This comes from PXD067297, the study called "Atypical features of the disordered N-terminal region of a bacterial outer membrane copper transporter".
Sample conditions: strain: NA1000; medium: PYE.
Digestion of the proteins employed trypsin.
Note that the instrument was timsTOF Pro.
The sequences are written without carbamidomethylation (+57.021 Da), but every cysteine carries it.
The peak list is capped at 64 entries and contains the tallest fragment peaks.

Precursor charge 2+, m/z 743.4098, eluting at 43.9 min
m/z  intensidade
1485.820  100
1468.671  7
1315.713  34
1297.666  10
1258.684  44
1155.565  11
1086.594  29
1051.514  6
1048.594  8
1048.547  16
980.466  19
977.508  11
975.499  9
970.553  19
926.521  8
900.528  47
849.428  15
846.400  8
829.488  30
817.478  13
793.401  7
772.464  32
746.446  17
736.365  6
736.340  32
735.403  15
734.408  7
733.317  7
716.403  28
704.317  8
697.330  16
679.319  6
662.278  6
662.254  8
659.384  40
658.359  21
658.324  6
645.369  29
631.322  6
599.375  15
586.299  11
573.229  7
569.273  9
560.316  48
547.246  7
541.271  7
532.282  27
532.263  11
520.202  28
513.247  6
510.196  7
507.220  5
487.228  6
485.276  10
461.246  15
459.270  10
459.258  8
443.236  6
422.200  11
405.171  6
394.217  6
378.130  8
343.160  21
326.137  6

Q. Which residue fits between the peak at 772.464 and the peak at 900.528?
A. For a gap of 128.064, the match is glutamine (Q), with residue mass 128.059.

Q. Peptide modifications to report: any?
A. Modifications to report: none.

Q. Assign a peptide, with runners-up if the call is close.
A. GLGPNFQIVTLNGR (99%)

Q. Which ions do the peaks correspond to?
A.
* 1485.820 = prec
* 560.316 = y5
* 900.528 = y8
* 1258.684 = y11
* 659.384 = y6
* 1315.713 = y12
* 772.464 = y7
* 658.359 = y12++
* 697.330 = b7-NH3
* 422.200 = b5-NH3
* 586.299 = b6
* 459.270 = y4
* 569.273 = b6-NH3
* 926.521 = b9
* 734.408 = prec-H2O++
* 487.228 = PNFQ internal
Probably co-isolated: SAYNAMLGFPEMR (2+), giving b5 507.220, y6 736.340, y7 849.428, y8 980.466, y9 1051.514